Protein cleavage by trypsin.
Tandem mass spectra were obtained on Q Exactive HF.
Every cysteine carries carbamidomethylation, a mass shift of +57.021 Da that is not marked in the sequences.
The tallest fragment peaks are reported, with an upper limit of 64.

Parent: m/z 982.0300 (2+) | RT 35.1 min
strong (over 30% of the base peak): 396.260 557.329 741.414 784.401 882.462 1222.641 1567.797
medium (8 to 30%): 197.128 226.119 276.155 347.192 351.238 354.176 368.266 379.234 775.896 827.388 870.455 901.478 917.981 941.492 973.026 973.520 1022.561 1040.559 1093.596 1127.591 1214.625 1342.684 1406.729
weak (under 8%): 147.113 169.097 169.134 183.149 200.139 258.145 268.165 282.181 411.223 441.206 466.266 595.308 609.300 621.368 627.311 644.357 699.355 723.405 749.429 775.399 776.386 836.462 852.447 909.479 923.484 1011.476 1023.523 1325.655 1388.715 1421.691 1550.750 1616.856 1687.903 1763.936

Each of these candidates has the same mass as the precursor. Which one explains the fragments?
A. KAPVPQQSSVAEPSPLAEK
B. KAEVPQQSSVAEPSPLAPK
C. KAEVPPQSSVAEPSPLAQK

Select A (KAPVPQQSSVAEPSPLAEK).

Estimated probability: 0.99
Peaks accounted for: y1 at 147.11, y2 at 276.16, y3 at 347.19, y5 at 557.33, y6 at 644.36, y7 at 741.41, y8 at 870.46, y9 at 941.49, y10 at 1040.56, y11 at 1127.59, y12 at 1214.63, y13 at 1342.68, y15 at 1567.80, y15^2 at 784.40, y17^2 at 882.46, y18^2 at 917.98, b2 at 200.14, b4 at 396.26, b6 at 621.37, b7 at 749.43, b8 at 836.46, b10 at 1022.56, b11 at 1093.60, b12 at 1222.64, b14 at 1406.73, b16 at 1616.86, b17 at 1687.90, y2-H2O at 258.15, y7-H2O at 723.41, y8-H2O at 852.45, y13-NH3 at 1325.66, y15-H2O^2 at 775.40, b4-NH3 at 379.23, b14-H2O at 1388.72, a4 at 368.27, parent-H2O^2 at 973.03, parent-NH3^2 at 973.52, AP internal at 169.10, PV-CO internal at 169.13, PV internal at 197.13, PQ internal at 226.12, APV internal at 268.17, PLA internal at 282.18, PQQ internal at 354.18, PLAE internal at 411.22, PQQS internal at 441.21, PSPLA internal at 466.27, PSPLAE internal at 595.31, PQQSSV internal at 627.31